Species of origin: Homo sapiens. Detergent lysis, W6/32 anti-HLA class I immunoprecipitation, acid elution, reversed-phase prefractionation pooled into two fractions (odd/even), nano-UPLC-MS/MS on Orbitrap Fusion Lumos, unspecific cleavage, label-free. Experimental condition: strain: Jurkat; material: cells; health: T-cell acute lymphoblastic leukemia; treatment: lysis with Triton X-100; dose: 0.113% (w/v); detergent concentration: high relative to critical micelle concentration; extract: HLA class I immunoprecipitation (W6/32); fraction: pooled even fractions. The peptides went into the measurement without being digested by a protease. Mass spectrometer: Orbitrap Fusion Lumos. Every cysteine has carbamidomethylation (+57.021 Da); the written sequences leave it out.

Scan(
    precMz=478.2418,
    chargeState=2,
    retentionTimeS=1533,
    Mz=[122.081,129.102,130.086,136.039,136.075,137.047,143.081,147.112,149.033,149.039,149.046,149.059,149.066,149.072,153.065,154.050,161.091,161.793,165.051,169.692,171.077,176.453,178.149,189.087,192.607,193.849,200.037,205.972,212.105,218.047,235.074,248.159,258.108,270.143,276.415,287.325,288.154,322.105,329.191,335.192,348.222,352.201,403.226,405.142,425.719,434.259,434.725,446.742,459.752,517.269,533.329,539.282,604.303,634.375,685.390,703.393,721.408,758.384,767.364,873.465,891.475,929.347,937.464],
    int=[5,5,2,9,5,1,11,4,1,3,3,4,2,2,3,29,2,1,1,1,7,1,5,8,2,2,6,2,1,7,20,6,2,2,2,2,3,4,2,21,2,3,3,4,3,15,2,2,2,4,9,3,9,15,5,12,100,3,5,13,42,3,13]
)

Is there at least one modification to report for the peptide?
Yes: oxidation on M2.

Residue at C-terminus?
K, that is, lysine.

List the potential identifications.
SM[+15.9949]STVVSTK
Assignment confidence: very high

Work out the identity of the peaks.
721.408 -> y7 | 335.192 -> y3 | 235.074 -> b2 | 634.375 -> y6 | 434.259 -> y4 | 703.393 -> y7-18 | 533.329 -> y5 | 189.087 -> internal ST | 171.077 -> b2-64 | 248.159 -> y2 | 129.102 -> y1-18 | 405.142 -> b4-18 | 147.112 -> y1 | 322.105 -> b3 | 425.719 -> y8-18^2+ | 352.201 -> y7-18^2+ | 288.154 -> internal STV | 270.143 -> internal STV-18 | 434.725 -> y8^2+ | 258.108 -> b3-64 | 130.086 -> y1-17 | 161.091 -> internal ST-28

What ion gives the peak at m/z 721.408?
m/z 721.408 represents y7, namely the last 7 residues (STVVSTK), charge 1+.

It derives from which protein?
Rapamycin-insensitive companion of mTOR (RICTOR, Q6R327), residues 1254 to 1262.

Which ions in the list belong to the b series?
b2 and b3.